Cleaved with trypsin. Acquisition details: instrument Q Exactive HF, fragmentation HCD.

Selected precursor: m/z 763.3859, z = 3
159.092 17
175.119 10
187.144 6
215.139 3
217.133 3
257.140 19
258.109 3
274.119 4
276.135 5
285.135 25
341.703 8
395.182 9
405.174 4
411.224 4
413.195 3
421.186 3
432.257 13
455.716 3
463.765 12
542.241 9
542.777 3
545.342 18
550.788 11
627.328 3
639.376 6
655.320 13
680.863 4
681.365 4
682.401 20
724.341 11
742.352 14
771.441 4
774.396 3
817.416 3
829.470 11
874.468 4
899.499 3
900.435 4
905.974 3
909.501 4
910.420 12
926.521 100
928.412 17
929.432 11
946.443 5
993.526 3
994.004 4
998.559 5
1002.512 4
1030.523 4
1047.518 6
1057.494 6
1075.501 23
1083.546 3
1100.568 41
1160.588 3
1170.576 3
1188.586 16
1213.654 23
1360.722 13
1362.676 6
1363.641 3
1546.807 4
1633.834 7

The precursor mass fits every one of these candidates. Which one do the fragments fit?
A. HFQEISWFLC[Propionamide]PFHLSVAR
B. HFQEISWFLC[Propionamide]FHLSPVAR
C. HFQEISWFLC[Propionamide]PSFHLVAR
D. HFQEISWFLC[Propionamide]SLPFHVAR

It is A, HFQEISWFLC[Propionamide]PFHLSVAR. The number of matched b and y ions is 24 for A, 19 for B, 20 for C and 19 for D.

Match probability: 90%
Identified fragments:
mz,ion
159.09,W immonium
175.12,y1
257.14,a2
258.11,QE internal
274.12,SW internal
276.14,FQ internal
285.14,b2
341.70,y6^2
395.18,b3-H2O
413.20,b3
421.19,SWF internal
432.26,y4
455.72,b7-H2O^2
463.77,y8^2
542.24,b4
545.34,y5
550.79,y9^2
627.33,a5
655.32,b5
680.86,y11^2
681.37,y11^2 M+1
682.40,y6
724.34,b6-H2O
742.35,b6
817.42,y13^2
829.47,y7
909.50,y8-NH3
910.42,b7-H2O
926.52,y8
994.00,y16-NH3^2
1002.51,y16^2
1057.49,b8-H2O
1075.50,b8
1083.55,y9-NH3
1100.57,y9
1160.59,a9
1170.58,b9-H2O
1188.59,b9
1213.65,y10
1360.72,y11
1546.81,y12
1633.83,y13